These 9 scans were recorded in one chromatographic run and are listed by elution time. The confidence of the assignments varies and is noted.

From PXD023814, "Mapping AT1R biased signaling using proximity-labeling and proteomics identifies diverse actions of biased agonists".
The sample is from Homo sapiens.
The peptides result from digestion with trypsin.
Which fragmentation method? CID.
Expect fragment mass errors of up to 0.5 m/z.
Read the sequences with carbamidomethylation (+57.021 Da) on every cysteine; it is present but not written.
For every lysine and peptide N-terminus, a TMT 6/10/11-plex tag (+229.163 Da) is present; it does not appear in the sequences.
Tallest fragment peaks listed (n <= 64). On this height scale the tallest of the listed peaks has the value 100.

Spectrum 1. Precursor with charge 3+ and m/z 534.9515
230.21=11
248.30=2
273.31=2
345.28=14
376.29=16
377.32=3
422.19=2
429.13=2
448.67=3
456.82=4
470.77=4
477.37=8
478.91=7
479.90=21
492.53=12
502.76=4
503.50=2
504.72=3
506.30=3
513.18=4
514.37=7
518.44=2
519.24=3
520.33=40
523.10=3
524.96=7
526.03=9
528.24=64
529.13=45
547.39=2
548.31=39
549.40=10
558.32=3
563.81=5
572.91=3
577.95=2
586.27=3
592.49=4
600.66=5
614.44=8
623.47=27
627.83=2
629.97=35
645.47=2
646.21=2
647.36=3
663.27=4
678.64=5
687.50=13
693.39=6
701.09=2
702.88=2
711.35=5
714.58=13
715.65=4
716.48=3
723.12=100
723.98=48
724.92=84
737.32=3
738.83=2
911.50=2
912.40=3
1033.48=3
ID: DSSQLGTDATK plus a sodium ion in place of a proton (+21.982 Da), site not determined
Reliability: 90%
Peak labels: [(376.29, "y1"), (477.37, "y2"), (548.31, "y3"), (478.91, "y7++"), (586.27, "y9++"), (629.97, "y10++"), (345.28, "b1"), (519.24, "b3"), (647.36, "b4"), (528.24, "b8++"), (563.81, "b9++"), (614.44, "b10++"), (377.32, "y1 M+1"), (549.40, "y3 M+1")]

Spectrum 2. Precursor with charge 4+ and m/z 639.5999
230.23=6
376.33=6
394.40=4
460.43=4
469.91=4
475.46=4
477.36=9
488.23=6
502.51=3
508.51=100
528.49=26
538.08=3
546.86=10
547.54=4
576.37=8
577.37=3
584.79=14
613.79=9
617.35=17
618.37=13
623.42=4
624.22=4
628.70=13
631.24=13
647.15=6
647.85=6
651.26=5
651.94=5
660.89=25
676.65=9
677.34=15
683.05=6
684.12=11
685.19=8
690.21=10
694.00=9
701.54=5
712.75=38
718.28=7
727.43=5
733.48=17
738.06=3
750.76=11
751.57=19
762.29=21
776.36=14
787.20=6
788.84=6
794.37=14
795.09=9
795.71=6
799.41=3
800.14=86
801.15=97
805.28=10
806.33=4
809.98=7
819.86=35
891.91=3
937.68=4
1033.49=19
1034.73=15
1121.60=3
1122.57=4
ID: EEETSIDVAGKPNEVTK with a sodium ion in place of a proton (+21.982 Da); the site is not settled
Reliability: 90%
Peak labels: [(376.33, "y1"), (477.36, "y2"), (576.37, "y3"), (727.43, "y4"), (677.34, "y8++"), (712.75, "y9++"), (762.29, "y10++"), (508.51, "y10+++"), (819.86, "y11++"), (546.86, "y11+++"), (488.23, "b2"), (617.35, "b3"), (718.28, "b4"), (805.28, "b5"), (1033.49, "b7"), (631.24, "b10++"), (690.21, "y15+++ or a4"), (577.37, "y3 M+1"), (806.33, "b5 M+1")]

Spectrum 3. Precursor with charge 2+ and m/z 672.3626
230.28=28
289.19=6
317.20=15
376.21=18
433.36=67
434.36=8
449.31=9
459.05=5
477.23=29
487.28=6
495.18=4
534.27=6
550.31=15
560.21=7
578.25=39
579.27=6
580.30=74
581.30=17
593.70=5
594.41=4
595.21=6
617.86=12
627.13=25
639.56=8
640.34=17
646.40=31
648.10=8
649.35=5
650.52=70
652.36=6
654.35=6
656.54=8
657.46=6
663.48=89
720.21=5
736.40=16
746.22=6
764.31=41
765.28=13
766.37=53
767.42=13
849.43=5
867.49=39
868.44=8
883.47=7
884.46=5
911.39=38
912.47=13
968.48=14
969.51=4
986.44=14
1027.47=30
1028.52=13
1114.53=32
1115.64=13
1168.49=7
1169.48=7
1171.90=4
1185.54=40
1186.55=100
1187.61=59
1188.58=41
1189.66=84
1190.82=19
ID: SCTWFGK
Reliability: 99%
Chemical formula: C56[13C]8H96N12[15N]2O15S; Monoisotopic mass: 1342.7109 Da; Mass error: -0.2 ppm; Share of listed intensity explained: 49%; Order not fixed by the main ion series: none
Peak labels: [(376.21, "y1"), (433.36, "y2"), (580.30, "y3"), (766.37, "y4"), (867.49, "y5"), (1027.47, "y6"), (317.20, "b1"), (477.23, "b2"), (578.25, "b3"), (764.31, "b4"), (911.39, "b5"), (968.48, "b6"), (849.43, "y5-H2O"), (459.05, "b2-H2O"), (560.21, "b3-H2O"), (746.22, "b4-H2O"), (289.19, "a1"), (449.31, "a2"), (550.31, "a3"), (883.47, "a5"), (663.48, "prec-H2O++"), (579.27, "b3 M+1"), (581.30, "y3 M+1"), (765.28, "b4 M+1"), (767.42, "y4 M+1"), (868.44, "y5 M+1"), (912.47, "b5 M+1"), (969.51, "b6 M+1"), (1028.52, "y6 M+1")]

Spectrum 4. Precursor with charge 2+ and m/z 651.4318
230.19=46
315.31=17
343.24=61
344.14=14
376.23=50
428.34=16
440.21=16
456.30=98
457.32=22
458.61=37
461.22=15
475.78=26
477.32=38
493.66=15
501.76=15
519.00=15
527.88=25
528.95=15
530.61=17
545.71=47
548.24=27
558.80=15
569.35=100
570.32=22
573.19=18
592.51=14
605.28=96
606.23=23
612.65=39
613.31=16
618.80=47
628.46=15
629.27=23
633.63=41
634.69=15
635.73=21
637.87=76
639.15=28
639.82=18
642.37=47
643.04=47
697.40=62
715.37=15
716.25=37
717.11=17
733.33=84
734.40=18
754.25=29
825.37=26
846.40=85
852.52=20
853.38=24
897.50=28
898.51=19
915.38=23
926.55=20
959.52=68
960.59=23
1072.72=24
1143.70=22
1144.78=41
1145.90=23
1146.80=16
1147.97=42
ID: LLIQGATK
Reliability: 99%
Chemical formula: C54[13C]8H110N12[15N]2O15; Monoisotopic mass: 1300.8484 Da; Mass error: +0.5 ppm; Share of listed intensity explained: 48%; Order not fixed by the main ion series: none
Peak labels: [(376.23, "y1"), (477.32, "y2"), (548.24, "y3"), (605.28, "y4"), (733.33, "y5"), (846.40, "y6"), (959.52, "y7"), (343.24, "b1"), (456.30, "b2"), (569.35, "b3"), (697.40, "b4"), (825.37, "b6"), (926.55, "b7"), (715.37, "y5-H2O"), (315.31, "a1"), (428.34, "a2"), (642.37, "prec-H2O++"), (457.32, "b2 M+1"), (570.32, "b3 M+1"), (606.23, "y4 M+1"), (734.40, "y5 M+1"), (960.59, "y7 M+1")]

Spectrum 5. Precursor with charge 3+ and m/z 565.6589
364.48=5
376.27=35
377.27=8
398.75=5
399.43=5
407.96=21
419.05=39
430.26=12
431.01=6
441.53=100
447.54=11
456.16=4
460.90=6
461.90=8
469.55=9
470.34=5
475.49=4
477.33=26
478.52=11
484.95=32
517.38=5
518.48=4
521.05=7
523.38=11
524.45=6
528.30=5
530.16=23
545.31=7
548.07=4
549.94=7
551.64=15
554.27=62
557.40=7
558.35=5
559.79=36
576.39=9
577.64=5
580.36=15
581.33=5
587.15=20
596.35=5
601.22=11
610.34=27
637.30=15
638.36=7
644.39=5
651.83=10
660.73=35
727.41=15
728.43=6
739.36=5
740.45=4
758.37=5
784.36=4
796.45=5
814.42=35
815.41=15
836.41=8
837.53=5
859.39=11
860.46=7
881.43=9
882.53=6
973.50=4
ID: ALNAQSPFGGFK
Reliability: 99%
Chemical formula: C73[13C]8H125N17[15N]2O20; Monoisotopic mass: 1693.9557 Da; Mass error: -0.5 ppm; Share of listed intensity explained: 52%; Order not fixed by the main ion series: A1-N3, A4-Q5
Peak labels: [(376.27, "y1"), (523.38, "y2"), (580.36, "y3"), (637.30, "y4"), (784.36, "y5"), (881.43, "y6"), (441.53, "y6++"), (484.95, "y7++"), (528.30, "b3"), (727.41, "b5"), (814.42, "b6"), (407.96, "b6++"), (530.16, "b8++"), (587.15, "b10++"), (660.73, "b11++"), (796.45, "b6-H2O"), (559.79, "prec-H2O+++"), (377.27, "y1 M+1"), (638.36, "y4 M+1"), (728.43, "b5 M+1"), (815.41, "b6 M+1")]

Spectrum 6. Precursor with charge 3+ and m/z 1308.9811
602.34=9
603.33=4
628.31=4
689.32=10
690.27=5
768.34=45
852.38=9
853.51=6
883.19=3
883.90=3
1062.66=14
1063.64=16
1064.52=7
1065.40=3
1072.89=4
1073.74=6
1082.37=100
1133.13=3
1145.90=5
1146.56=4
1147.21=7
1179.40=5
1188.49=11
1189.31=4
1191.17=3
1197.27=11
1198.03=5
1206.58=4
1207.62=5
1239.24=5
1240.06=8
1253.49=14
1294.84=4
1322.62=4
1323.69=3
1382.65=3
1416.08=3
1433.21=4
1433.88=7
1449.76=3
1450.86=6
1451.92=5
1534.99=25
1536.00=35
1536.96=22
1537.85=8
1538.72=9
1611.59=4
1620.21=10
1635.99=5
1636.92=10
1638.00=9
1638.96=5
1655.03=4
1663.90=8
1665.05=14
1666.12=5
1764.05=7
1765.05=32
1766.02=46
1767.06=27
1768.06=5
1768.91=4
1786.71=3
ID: QHLEN(deam)DPGSNEDTDIPKGYM(ox)DLMPFINK isolated at M+2
Reliability: 20%
Alternatives: ALGIQPPSCSREEQGASQHDDRASQDWDVVK (5%); QHLENDPGSN(deam)EDTDIPKGYM(ox)DLMPFINK isolated at M+2 (5%)
Peak labels for the first candidate: [(1206.58, "y8"), (1179.40, "y16++"), (1536.00, "y23++"), (852.38, "b5"), (1322.62, "b10"), (1538.72, "b23++ or a12"), (1323.69, "b10 M+1")]

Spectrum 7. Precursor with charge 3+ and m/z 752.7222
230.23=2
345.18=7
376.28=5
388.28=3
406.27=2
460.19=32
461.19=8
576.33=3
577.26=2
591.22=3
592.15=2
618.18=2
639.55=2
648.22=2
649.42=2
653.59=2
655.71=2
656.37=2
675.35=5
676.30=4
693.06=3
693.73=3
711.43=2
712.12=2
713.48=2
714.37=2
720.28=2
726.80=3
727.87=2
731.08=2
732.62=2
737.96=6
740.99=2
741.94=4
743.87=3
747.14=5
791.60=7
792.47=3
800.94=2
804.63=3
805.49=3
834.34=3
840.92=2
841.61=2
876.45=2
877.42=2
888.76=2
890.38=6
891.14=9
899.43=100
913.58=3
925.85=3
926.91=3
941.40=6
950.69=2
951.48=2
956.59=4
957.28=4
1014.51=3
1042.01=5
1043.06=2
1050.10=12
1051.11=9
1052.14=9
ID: not identified

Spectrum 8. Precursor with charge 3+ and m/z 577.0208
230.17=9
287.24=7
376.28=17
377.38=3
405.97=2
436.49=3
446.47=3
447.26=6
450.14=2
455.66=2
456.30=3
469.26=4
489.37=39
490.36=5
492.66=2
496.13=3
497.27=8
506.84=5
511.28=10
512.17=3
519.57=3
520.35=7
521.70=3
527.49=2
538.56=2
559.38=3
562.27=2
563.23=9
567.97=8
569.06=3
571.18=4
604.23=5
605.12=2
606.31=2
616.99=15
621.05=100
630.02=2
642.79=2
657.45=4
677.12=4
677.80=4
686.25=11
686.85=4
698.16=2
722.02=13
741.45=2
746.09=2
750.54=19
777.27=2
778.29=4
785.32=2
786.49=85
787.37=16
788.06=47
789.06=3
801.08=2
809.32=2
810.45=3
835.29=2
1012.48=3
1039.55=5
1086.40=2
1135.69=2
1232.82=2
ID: unknown

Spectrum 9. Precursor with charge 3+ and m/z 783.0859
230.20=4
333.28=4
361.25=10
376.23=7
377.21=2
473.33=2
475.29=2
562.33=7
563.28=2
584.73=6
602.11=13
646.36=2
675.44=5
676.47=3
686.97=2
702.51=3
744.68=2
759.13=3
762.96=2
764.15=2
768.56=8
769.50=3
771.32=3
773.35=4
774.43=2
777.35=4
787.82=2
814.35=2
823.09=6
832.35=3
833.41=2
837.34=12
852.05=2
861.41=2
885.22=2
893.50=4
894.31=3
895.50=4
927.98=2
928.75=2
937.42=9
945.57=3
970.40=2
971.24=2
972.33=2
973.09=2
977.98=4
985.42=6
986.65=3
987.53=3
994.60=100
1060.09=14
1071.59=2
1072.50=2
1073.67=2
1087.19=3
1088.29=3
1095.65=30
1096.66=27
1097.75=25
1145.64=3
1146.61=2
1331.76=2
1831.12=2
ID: unassigned